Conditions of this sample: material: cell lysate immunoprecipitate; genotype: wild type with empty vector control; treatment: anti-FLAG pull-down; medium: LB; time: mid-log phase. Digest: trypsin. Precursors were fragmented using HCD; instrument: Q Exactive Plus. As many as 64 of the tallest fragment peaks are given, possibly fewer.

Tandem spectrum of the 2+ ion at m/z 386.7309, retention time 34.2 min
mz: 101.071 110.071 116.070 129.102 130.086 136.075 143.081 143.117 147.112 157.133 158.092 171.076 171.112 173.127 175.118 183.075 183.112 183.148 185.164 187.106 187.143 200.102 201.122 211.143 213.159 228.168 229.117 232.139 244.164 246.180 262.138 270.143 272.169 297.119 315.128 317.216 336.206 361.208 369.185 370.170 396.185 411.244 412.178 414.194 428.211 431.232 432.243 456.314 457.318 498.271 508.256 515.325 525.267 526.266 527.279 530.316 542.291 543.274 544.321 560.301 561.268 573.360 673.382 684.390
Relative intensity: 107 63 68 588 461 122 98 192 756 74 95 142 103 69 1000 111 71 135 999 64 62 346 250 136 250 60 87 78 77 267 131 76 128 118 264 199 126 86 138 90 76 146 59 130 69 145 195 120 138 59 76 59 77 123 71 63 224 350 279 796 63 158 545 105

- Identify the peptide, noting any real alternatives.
  1) VIQDAVK - 99%

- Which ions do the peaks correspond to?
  {"185.164": "a2", "560.301": "y5", "147.112": "y1", "129.102": "y1-H2O", "673.382": "y6", "130.086": "y1-NH3", "543.274": "y5-NH3", "246.180": "y2", "315.128": "int(QDA)", "213.159": "b2", "542.291": "y5-H2O", "317.216": "y3", "432.243": "y4", "143.117": "int(AV-CO)", "414.194": "int(QDAV)", "101.071": "Q immonium", "171.112": "int(AV)", "527.279": "b5", "428.211": "int(IQDA)", "228.168": "y2-H2O"}

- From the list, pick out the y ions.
  y1, y2, y3, y4, y5 and y6.

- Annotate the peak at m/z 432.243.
  The m/z 432.243 peak is y4, meaning the last 4 residues (DAVK), charge 1+.